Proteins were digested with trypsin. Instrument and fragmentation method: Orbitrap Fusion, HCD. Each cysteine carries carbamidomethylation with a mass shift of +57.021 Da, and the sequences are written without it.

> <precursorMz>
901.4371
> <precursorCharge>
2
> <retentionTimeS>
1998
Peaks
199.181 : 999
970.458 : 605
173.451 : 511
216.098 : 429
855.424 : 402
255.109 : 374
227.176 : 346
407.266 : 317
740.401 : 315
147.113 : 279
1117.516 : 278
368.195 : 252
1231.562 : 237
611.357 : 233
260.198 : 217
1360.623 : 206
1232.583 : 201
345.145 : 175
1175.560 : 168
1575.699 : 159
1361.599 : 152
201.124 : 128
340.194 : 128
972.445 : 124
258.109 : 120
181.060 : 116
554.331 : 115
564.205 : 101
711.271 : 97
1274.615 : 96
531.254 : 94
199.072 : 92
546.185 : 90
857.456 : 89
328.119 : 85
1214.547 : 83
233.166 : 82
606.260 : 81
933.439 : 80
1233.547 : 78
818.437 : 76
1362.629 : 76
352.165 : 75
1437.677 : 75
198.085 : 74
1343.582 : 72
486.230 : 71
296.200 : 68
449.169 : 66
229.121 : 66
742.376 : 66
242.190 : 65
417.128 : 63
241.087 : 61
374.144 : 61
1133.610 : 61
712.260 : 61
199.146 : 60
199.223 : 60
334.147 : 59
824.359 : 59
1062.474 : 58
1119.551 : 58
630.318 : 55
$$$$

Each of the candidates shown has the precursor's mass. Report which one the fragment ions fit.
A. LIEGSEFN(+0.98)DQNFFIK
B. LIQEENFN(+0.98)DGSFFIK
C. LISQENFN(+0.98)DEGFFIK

Pick C, LISQENFN(+0.98)DEGFFIK. In terms of matched b and y ions, the counts are 6 for A, 6 for B and 14 for C.

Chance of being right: 0.99
Assigned peaks:
a2: 199.181
y8: 970.458
int(SQ): 216.098
y7: 855.424
b2: 227.176
y3: 407.266
y6: 740.401
y1: 147.113
y9: 1117.516
y10: 1231.562
y5: 611.357
y2: 260.198
y11: 1360.623
y13: 1575.699
int(IS): 201.124
int(QE): 258.109
y4: 554.331
y10-17: 1214.547
int(GFF): 352.165
y11-17: 1343.582
b3-18: 296.200
int(DEGF): 449.169
int(N(+0.98)DEG): 417.128
b9: 1062.474